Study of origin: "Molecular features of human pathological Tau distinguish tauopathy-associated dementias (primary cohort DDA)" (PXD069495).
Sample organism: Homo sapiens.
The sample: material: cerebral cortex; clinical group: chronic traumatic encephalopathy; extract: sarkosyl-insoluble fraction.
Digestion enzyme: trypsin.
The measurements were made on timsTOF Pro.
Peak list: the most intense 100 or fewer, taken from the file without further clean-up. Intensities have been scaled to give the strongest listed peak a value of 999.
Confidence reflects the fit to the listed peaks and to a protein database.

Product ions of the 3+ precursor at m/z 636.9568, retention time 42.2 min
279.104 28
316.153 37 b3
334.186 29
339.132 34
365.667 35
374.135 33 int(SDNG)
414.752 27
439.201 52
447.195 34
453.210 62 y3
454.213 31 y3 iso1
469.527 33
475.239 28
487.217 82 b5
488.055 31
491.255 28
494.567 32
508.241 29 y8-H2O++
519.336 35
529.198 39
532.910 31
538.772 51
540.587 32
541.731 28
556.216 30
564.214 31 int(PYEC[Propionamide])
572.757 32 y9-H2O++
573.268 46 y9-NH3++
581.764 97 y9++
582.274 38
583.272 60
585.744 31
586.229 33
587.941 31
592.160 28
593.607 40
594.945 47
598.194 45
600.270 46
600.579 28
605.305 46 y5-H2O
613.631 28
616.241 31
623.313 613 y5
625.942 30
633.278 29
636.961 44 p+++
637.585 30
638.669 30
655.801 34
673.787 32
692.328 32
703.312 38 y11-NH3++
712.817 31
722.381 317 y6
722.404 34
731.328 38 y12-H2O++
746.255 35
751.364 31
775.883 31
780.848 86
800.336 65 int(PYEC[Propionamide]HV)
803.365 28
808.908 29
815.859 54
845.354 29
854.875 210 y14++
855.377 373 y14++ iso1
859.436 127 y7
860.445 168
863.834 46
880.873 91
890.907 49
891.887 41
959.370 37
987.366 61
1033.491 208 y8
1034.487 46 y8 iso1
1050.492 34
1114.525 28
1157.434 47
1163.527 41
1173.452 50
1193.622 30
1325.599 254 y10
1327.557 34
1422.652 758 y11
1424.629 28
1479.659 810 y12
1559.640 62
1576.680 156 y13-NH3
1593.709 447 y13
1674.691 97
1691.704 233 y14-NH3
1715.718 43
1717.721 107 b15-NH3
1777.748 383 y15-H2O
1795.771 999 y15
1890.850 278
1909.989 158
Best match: ISDNGPYEC[Propionamide]HVGIYDR [99%]
Modified residues: propionamide on C9 | Calculated mass: 1907.8472 Da | Error: +0.7 ppm | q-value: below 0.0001 | Protein: Immunoglobulin superfamily member 21 (IGSF21, Q96ID5) | Protein positions: 108-123 | Residues whose order the peaks leave open: G12-I13, Y14-R16